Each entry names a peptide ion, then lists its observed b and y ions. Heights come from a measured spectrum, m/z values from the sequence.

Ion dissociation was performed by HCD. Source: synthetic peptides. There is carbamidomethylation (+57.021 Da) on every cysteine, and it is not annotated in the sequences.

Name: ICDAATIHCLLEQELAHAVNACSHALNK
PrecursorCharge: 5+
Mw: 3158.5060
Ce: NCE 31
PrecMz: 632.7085
peakList:
  147.113: 27.3  # y1
  261.156: 28.2  # y2
  274.122: 100.0  # b2
  291.672: 14.0  # y5++
  335.188: 8.3  # y6++
  374.240: 18.9  # y3
  389.149: 26.5  # b3
  415.203: 7.3  # y7++
  441.219: 37.1  # y12+++
  441.711: 13.3  # b8++
  445.277: 32.0  # y4
  450.721: 7.3  # y8++
  460.186: 6.1  # b4
  464.898: 12.6  # y13+++
  502.593: 14.1  # y14+++
  507.743: 23.6  # y9++
  521.726: 15.7  # b9++
  531.223: 3.8  # b5
  545.607: 3.5  # y15+++
  557.277: 11.4  # y10++
  578.268: 11.4  # b10++
  582.336: 17.6  # y5
  588.293: 8.1  # y16+++
  592.796: 26.2  # y11++
  631.307: 13.7  # y17+++
  632.271: 5.8  # b6
  661.325: 65.2  # y12++
  669.002: 7.3  # y18+++
  669.368: 33.1  # y6
  696.844: 42.3  # y13++
  699.331: 7.6  # b12++
  706.697: 6.4  # y19+++
  745.355: 5.1  # b7
  753.386: 31.0  # y14++
  760.040: 12.4  # y20+++
  763.361: 51.5  # b13++
  805.727: 48.9  # y21+++
  817.907: 19.9  # y15++
  827.882: 5.4  # b14++
  829.398: 16.0  # y7
  843.421: 9.9  # y22+++
  877.104: 20.5  # y23+++
  881.936: 24.3  # y16++
  882.414: 33.5  # b8
  900.436: 15.6  # y8
  900.783: 26.9  # y24+++
  924.462: 32.8  # y25+++
  929.432: 7.4  # b25+++
  946.458: 32.7  # y17++
  962.804: 11.2  # y26+++
  1003.000: 22.5  # y18++
  1014.479: 17.5  # y9
  1042.444: 5.9  # b9
  1059.542: 9.7  # y19++
  1113.547: 13.7  # y10
  1139.557: 12.4  # y20++
  1155.529: 4.2  # b10
  1184.584: 10.4  # y11
  1321.643: 3.7  # y12

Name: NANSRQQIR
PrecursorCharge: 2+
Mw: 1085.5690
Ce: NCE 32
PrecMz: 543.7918
peakList:
  175.119: 100.0  # y1
  186.087: 26.8  # b2
  272.135: 3.0  # b5++
  288.203: 10.1  # y2
  300.130: 4.7  # b3
  394.230: 8.3  # y6++
  400.194: 4.5  # b7++
  416.262: 8.8  # y3
  451.252: 7.0  # y7++
  486.770: 23.1  # y8++
  799.381: 20.0  # b7
  912.465: 35.8  # b8
  972.533: 3.9  # y8

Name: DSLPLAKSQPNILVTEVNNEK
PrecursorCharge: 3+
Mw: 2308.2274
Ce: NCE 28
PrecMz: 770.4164
peakList:
  147.113: 13.0  # y1
  203.066: 15.8  # b2
  276.155: 2.7  # y2
  316.150: 9.4  # b3
  390.198: 6.2  # y3
  413.203: 3.0  # b4
  504.241: 14.5  # y4
  523.280: 3.3  # y9++
  576.306: 19.7  # b11++
  597.324: 4.9  # b6
  603.310: 28.2  # y5
  632.848: 38.2  # b12++
  685.370: 12.2  # y12++
  689.390: 11.5  # b13++
  732.352: 23.8  # y6
  749.399: 7.6  # y13++
  833.400: 100.0  # y7
  856.963: 6.0  # y15++
  892.481: 12.6  # y16++
  932.468: 71.8  # y8
  940.510: 18.1  # b9
  949.023: 4.3  # y17++
  997.549: 73.5  # y18++
  1045.552: 37.2  # y9
  1151.605: 9.1  # b11
  1158.636: 4.9  # y10
  1264.690: 5.3  # b12

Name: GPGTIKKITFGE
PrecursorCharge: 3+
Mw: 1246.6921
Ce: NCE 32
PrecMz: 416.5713
peakList:
  148.060: 100.0  # y1
  155.081: 41.6  # b2
  205.082: 39.8  # y2
  212.103: 10.8  # b3
  313.151: 6.3  # b4
  352.150: 5.1  # y3
  453.198: 5.7  # y4
  547.316: 28.1  # y10++
  595.843: 6.6  # y11++
  694.377: 10.6  # y6
  822.472: 18.8  # y7
  935.556: 4.1  # y8

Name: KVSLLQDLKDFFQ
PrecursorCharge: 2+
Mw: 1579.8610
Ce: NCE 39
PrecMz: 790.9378
peakList:
  147.076: 100.0  # y1
  228.171: 24.2  # b2
  294.145: 62.5  # y2
  315.203: 16.0  # b3
  428.287: 17.8  # b4
  441.213: 3.5  # y3
  541.371: 19.1  # b5
  556.240: 1.6  # y4
  570.835: 12.9  # b10++
  644.369: 3.0  # b11++
  669.429: 10.0  # b6
  684.335: 27.0  # y5
  784.456: 24.2  # b7
  797.419: 13.5  # y6
  897.540: 13.6  # b8
  912.446: 6.9  # y7
  1025.635: 4.6  # b9
  1040.505: 4.8  # y8
  1140.662: 6.6  # b10
  1153.589: 3.5  # y9
  1287.731: 3.6  # b11
  1353.705: 3.1  # y11

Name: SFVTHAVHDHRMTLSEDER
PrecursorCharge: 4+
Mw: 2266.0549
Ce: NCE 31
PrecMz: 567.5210
peakList:
  175.119: 17.1  # y1
  235.108: 40.0  # b2
  304.162: 63.5  # y2
  419.188: 4.8  # y3
  509.232: 4.2  # y12+++
  565.934: 2.8  # y14+++
  566.270: 4.3  # b10++
  611.620: 39.6  # y15+++
  635.263: 9.6  # y5
  637.301: 100.0  # y10++
  643.320: 3.4  # b6
  645.303: 49.3  # y16+++
  655.307: 4.4  # b17+++
  678.325: 61.5  # y17+++
  694.815: 10.7  # y11++
  727.348: 7.8  # y18+++
  742.388: 4.2  # b7
  760.365: 11.1  # b13++
  763.344: 21.7  # y12++
  812.878: 18.5  # y13++
  848.397: 30.8  # y14++
  849.395: 21.1  # y7
  916.926: 8.9  # y15++

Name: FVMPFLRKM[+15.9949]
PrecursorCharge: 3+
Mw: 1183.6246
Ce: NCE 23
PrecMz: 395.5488
peakList:
  166.053: 1.2  # y1
  247.144: 12.5  # b2
  282.170: 0.2  # y4++
  294.148: 0.3  # y2
  355.705: 3.0  # y5++
  378.185: 0.5  # b3
  404.231: 48.7  # y6++
  450.249: 1.2  # y3
  469.751: 100.0  # y7++
  475.237: 0.2  # b4
  519.285: 20.8  # y8++
  563.333: 2.3  # y4
  710.402: 4.7  # y5
  807.455: 13.2  # y6